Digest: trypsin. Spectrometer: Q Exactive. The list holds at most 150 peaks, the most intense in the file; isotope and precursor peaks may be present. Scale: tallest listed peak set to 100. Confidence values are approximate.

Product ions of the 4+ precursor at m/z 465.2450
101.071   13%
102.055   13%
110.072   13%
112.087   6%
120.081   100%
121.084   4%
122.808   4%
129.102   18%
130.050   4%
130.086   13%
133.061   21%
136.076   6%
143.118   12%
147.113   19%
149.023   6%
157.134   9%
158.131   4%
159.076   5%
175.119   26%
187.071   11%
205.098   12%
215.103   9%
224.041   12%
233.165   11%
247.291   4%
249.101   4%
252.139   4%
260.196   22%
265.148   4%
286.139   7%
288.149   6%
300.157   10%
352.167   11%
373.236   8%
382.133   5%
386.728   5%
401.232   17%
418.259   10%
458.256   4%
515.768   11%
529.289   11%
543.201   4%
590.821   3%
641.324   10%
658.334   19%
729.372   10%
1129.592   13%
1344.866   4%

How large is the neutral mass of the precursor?
That works out to 1856.951 Da: (m/z − 1.00728) × 4.

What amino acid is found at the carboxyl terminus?
Residue: arginine (R).

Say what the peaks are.
Imm-Q 101.071; Imm-E 102.055; Imm-R-NH3 112.087; y3 3+ 130.086; y1 175.119; y4 2+ 252.139; b4 2+ 265.148; internal AVD 286.139; b2 288.149; internal EAV 300.157; a3 373.236; b3 401.232; y8 2+ 458.256; y9 2+ 515.768; b4 529.289; b5 658.334; b6 729.372; y10 1129.592

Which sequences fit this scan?
RMLQEAVDALIDN[Deamidated]GRR [highly likely, 95%]